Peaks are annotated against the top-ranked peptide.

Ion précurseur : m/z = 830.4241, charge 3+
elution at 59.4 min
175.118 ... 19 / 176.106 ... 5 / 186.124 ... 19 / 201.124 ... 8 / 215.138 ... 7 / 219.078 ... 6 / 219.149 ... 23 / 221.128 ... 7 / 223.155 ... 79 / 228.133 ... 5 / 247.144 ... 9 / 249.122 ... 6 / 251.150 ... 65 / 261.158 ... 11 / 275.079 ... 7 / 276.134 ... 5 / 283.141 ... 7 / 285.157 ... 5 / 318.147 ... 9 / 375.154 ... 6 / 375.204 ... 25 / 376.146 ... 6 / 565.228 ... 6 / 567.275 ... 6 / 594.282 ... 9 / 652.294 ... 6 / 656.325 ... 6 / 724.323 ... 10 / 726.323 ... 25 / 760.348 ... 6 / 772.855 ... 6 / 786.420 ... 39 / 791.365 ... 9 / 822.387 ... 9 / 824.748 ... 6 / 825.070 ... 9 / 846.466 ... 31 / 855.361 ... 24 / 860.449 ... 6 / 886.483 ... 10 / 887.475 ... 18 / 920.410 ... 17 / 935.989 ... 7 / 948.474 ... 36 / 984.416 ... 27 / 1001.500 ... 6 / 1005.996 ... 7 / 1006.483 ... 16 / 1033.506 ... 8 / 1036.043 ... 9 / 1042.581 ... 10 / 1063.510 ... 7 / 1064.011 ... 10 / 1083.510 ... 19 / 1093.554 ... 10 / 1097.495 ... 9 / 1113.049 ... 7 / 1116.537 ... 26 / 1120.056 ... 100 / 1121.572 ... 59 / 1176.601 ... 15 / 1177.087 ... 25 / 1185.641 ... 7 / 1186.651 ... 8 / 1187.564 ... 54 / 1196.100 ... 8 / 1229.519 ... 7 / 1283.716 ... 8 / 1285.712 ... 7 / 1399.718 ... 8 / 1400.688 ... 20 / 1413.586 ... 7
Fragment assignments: 1120.056 (y20++); 223.155 (a2+); 251.150 (b2+); 1187.564 (b10-NH3+); 948.474 (y17++); 846.466 (y8+); 175.118 (y1+); 1176.601 (y21++); 1064.011 (y19++ iso1); 724.323 (b12++); 1042.581 (y10+); 1093.554 (b20++); 822.387 (b14++); 594.282 (b5+); 1399.718 (y13+); 1005.996 (y18++); 215.138 (internal-LT); 1063.510 (y19++); 824.748 (parent-NH3+++); 772.855 (b13++); 860.449 (b7-H2O+)
Call: HILDDQRPDNENPVGILTASER
Match confidence: good
Alternative assignments: none in contention
Modified residues: none; Calculated mass: 2488.2306 Da; Precursor error: +8.0 ppm; Matched intensity: 44%; Measured neutral mass: 2488.250 Da; Order taken from the database: Q6-D9, N10-N12, G15-S20
Probable second peptide in the scan: IFNVADNTPATC[+57.0215]PLK (2+, m/z 830.92): 261.158 (b2+); 375.204 (b3+); 786.420 (y7+); 1001.500 (y9+); 1116.537 (y10+); 1400.688 (y13+)

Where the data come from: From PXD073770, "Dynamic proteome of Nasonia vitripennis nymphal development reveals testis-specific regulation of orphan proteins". The sample originates from Nasonia vitripennis. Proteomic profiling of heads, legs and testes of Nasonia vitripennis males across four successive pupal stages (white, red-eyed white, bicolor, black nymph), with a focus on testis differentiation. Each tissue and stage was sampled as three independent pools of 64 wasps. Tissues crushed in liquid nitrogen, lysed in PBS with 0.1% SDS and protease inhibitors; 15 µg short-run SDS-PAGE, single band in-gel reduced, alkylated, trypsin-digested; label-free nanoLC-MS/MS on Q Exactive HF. For digestion, trypsin was used. The spectra were recorded on Q Exactive HF.